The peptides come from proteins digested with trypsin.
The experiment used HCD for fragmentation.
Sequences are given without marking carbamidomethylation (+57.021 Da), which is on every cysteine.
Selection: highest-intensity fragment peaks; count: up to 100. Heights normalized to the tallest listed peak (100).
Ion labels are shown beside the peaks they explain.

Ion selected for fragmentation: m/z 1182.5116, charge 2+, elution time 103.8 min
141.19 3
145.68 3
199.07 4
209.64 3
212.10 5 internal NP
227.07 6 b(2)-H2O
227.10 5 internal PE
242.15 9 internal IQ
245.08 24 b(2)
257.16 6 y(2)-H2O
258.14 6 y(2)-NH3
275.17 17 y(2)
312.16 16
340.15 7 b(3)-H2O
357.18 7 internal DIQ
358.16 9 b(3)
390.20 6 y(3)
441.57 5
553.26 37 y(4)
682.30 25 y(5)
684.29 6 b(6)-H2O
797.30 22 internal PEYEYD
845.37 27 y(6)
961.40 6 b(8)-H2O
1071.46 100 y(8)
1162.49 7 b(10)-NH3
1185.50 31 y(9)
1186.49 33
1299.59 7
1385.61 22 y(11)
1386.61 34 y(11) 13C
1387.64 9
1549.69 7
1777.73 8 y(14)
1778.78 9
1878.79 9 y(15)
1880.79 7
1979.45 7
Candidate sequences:
1) EDIQTDNYSLNPEYEYDQK - 0.99
Modified residues: none; Molecular formula: C102H146N24O41; Theoretical neutral mass: 2363.0077 Da; Explained intensity: 79%; Observed mass: 2363.009 Da; Order not fixed by the main ion series: E1-D2, D6-Y8, S9-L10, P12-E13, Q18-K19